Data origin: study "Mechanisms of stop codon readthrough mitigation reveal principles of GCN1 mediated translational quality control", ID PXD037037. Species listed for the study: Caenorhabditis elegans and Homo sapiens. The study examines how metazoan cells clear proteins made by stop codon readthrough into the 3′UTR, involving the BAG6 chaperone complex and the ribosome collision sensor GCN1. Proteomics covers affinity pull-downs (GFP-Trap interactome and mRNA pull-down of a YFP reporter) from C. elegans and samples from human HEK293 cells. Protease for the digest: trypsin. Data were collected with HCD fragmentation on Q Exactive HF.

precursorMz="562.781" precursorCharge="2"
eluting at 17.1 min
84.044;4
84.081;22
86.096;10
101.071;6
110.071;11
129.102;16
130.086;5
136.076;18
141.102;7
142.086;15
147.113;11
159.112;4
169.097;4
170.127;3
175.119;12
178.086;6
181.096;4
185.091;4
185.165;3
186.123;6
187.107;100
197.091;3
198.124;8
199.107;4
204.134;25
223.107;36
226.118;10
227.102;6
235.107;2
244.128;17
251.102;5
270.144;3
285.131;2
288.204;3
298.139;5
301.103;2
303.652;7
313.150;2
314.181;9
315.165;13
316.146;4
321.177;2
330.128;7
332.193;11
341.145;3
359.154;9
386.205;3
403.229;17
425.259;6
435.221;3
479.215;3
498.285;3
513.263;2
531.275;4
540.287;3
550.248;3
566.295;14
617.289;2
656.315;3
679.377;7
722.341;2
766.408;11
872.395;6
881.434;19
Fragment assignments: 147.113 = y(1) +K, 204.134 = y(2) +G, 332.193 = y(3) +Q, 403.229 = y(4) +A, 566.295 = y(5) +Y, 679.377 = y(6) +L, 766.408 = y(7) +S, 881.434 = y(8) +D, 244.128 = b(2) +GK(+58.01), 359.154 = b(3) +D, 722.341 = b(6) +SLY, 129.102 = y(1)-H2O, 130.086 = y(1)-NH3, 186.123 = y(2)-H2O, 187.107 = y(2)-NH3, 314.181 = y(3)-H2O, 315.165 = y(3)-NH3, 386.205 = y(4)-NH3, 226.118 = b(2)-H2O, 227.102 = b(2)-NH3, 341.145 = b(3)-H2O, 235.107 = internal YA, 435.221 = internal SLYA, 479.215 = internal DSLY, 84.044 = imm(Q-NH3), 84.081 = imm(K-NH3), 86.096 = imm(L/I), 101.071 = imm(Q), 136.076 = imm(Y)
Top hit: GK(+58.01)DSLYAQGK
Probability correct: 75%
Alternatives: none found